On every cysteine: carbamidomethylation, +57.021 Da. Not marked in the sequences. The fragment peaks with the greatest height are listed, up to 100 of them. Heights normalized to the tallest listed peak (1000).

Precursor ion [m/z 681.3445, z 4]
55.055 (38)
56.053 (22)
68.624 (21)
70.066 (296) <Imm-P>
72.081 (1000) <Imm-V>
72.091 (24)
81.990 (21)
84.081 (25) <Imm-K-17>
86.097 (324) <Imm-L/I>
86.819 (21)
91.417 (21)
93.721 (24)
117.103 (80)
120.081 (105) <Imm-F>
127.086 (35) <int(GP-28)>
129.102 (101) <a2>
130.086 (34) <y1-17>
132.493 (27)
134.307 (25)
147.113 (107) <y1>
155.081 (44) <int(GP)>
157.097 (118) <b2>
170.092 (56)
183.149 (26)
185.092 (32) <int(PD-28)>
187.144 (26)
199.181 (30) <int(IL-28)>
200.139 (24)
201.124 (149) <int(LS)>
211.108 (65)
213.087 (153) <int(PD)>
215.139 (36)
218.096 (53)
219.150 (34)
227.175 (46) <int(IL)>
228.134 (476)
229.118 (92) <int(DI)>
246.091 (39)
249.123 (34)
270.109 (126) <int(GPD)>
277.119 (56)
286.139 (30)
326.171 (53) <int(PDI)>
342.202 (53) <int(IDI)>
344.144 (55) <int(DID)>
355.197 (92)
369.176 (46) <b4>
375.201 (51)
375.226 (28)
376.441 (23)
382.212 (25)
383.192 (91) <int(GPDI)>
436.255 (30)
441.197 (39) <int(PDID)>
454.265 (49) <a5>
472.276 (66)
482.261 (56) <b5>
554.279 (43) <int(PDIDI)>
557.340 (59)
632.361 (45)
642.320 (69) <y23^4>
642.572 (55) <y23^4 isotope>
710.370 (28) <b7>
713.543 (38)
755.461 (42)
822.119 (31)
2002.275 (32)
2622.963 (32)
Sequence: VGPDIDILSTSAVHQSCPHVDFSLK
Posterior probability: 60%

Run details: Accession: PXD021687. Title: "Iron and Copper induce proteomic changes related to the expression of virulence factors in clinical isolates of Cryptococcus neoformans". The sample was obtained from Cryptococcus neoformans VNI. The study asks how combined iron and copper exposure changes the cytoplasmic proteome of two clinical isolates of Cryptococcus neoformans var. grubii VNI with high and low pathogenicity. Each isolate was grown in minimal medium with or without 50 µM iron plus 500 µM copper, in four biological replicates, and the conditions were compared by label-free quantitative proteomics. Digest: trypsin. Measured on Q Exactive HF.